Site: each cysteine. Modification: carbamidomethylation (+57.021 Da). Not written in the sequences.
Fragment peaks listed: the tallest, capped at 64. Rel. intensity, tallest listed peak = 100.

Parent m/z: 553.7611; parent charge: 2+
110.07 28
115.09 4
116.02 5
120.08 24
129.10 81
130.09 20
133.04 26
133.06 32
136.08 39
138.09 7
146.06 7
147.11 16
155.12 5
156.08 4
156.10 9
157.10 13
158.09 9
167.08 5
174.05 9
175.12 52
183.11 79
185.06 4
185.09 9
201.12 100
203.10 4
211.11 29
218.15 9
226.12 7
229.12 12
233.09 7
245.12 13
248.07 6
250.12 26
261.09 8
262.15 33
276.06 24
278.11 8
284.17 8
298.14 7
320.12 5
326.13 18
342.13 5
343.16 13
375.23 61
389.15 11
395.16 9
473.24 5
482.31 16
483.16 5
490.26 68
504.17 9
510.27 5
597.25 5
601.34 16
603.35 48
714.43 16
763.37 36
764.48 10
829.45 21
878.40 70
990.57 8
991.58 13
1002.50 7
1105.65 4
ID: EVDCLDISR
ID confidence: firm, 99%
Runners-up: none found
Chemical formula: C44H75N13O18S | Matched intensity: 49% | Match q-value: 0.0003 | Precursor neutral mass: 1105.508 Da | Stretches of unproven order: E1-V2
Ions assigned: imm C(cam) = 133.04, y1-NH3 = 158.09, y1 = 175.12, a2 = 201.12, b2-H2O = 211.11, b2 = 229.12, y2-NH3 = 245.12, int. DC-CO = 248.07, y2 = 262.15, int. DC = 276.06, b3-H2O = 326.13, y3 = 375.23, int. DCL = 389.15, y4-NH3 = 473.24, y4 = 490.26, b4 = 504.17, y5 = 603.35, y6 = 763.37, y7 = 878.40

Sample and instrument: The study's record names Spodoptera frugiperda and Trichoplusia ni. The sample: strain: Sf21; material: cells; extract: tryptic peptides, high pH reversed-phase prefractionated; method: MaxQuant Andromeda peak list, HCD FTMS. enzyme=trypsin. Where isotope peaks gave a fragment's charge, it was converted to its singly charged m/z.